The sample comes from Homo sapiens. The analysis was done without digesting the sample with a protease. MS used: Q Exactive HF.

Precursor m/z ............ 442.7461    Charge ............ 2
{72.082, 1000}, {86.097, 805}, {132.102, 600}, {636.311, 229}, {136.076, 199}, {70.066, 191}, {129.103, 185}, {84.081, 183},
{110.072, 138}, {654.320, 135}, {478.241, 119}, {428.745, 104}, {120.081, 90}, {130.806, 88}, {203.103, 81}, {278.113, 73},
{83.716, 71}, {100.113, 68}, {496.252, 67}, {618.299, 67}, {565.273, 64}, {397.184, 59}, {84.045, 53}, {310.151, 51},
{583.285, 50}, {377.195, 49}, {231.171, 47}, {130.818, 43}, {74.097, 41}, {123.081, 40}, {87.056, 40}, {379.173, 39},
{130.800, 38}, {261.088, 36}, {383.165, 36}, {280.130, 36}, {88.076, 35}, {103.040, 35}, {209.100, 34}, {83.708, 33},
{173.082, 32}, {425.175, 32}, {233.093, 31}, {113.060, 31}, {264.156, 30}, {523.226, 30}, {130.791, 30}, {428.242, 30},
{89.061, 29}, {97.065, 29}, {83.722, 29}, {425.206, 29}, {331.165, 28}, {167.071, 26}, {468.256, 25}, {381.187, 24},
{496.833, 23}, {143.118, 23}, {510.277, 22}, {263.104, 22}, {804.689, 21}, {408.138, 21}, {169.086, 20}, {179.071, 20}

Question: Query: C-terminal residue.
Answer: Residue: leucine or isoleucine (L/I).

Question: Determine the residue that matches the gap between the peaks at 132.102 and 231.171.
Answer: Subtraction gives 99.069, which matches the residue mass of valine (V) (99.068).

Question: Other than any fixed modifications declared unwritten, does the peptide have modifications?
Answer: No modifications to list.

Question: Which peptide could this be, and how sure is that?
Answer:
  ATHSVSAVL (confidence 0.99)

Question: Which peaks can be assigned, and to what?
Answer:
132.102  y1
231.171  y2
310.151  b3
397.184  b4
496.252  b5
583.285  b6
654.320  b7
377.195  b8^2
379.173  b4-H2O
478.241  b5-H2O
565.273  b6-H2O
636.311  b7-H2O
468.256  a5
72.082  immonium V
86.097  immonium L/I
110.072  immonium H

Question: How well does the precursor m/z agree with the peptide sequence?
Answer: Error +1.5 ppm vs. calculated m/z 442.7454.

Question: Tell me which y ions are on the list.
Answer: y1 and y2.

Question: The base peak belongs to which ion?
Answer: The annotation at m/z 72.082 is immonium V, which stands for the immonium ion of valine.